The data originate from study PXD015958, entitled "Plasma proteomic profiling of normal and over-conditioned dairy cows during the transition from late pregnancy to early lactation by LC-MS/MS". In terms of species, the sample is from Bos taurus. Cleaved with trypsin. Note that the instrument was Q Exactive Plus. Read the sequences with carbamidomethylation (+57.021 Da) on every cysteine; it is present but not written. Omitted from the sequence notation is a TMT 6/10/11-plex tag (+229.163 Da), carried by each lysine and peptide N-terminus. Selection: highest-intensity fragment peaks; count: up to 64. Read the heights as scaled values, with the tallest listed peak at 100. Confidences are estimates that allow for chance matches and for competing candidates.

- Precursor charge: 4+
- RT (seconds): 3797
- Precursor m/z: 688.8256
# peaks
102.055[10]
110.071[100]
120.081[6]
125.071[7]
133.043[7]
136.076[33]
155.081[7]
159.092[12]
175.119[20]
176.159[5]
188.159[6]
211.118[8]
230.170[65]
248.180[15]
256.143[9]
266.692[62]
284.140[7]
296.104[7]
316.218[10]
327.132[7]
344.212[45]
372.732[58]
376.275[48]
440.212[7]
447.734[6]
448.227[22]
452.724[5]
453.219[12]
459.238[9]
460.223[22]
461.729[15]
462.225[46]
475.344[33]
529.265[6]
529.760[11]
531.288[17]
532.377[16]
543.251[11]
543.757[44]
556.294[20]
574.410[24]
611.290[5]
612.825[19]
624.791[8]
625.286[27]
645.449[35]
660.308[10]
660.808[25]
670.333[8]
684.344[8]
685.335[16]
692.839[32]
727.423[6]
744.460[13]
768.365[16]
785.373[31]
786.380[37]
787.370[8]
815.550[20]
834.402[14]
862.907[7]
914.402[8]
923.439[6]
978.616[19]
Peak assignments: 175.119 -> y1 +R | 532.377 -> y2 +K | 266.692 -> y2++ | 744.460 -> y4 +PD | 372.732 -> y4++ | 531.288 -> y7++ +TTD | 612.825 -> y8++ +Y | 692.839 -> y9++ +C | 462.225 -> y9+++ | 834.402 -> y11++ +PW | 862.907 -> y12++ +G | 344.212 -> b1 +N | 556.294 -> b3 +PD | 670.333 -> b4 +N | 785.373 -> b5 +D | 914.402 -> b6 +E | 727.423 -> y4-NH3 | 316.218 -> a1 | 327.132 -> PDN internal | 102.055 -> imm(E) | 133.043 -> imm(C(cam)) | 136.076 -> imm(Y) | 159.092 -> imm(W) | 230.170 -> cleaved tag
Sequence: NPDNDENGPWCYTTDPDKR (99%)
Elemental formula: C111[13C]8H176N30[15N]2O41S
Precursor mass error: +4.8 ppm
Intensity explained: 45%
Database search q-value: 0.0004
Species: Bos taurus
Neutral mass: 2751.273 Da
Residues the ladder does not order: P2-D3, P9-W10, T13-D15, P16-D17